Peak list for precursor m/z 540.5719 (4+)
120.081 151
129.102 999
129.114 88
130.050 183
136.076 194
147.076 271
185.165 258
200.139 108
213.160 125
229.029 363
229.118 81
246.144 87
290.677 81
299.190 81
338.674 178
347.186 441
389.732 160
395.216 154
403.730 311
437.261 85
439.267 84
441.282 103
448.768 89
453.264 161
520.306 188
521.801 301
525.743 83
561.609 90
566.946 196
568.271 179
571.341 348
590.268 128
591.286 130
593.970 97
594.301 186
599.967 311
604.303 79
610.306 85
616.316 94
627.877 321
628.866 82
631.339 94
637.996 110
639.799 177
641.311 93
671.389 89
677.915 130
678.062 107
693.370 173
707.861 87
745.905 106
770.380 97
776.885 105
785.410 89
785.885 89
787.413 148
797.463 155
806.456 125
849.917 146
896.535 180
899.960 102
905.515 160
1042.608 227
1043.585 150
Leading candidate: KAQIHDLVLVGGSTRIPKVQ
ID confidence: high
PTMs: none
Monoisotopic mass: 2158.2586 Da
Precursor mass error: -0.1 ppm
Explained intensity: 36%
Cleavages seen: 9 of 19
Organism: Homo sapiens
Precursor neutral mass: 2158.258 Da
Stretches of unproven order: K1-A2, Q3-I4, H5-D6, G11-K18
Peak identities:
147.076	y1
246.144	y2
1042.608	y10
521.801	y10++
571.341	y11++
627.877	y12++
200.139	b2
441.282	b4
693.370	b6
347.186	b6++
806.456	b7
403.730	b7++
905.515	b8
453.264	b8++
130.050	y1-NH3
229.118	y2-NH3
338.674	b6-NH3++
395.216	b7-NH3++
129.114	R immonium

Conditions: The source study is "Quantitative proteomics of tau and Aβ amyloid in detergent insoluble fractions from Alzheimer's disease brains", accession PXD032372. Organism: Homo sapiens. Sample conditions: material: frontal cortex; clinical group: Alzheimer's disease. The peptides result from digestion with Lys-N. These are HCD spectra acquired on Orbitrap Eclipse.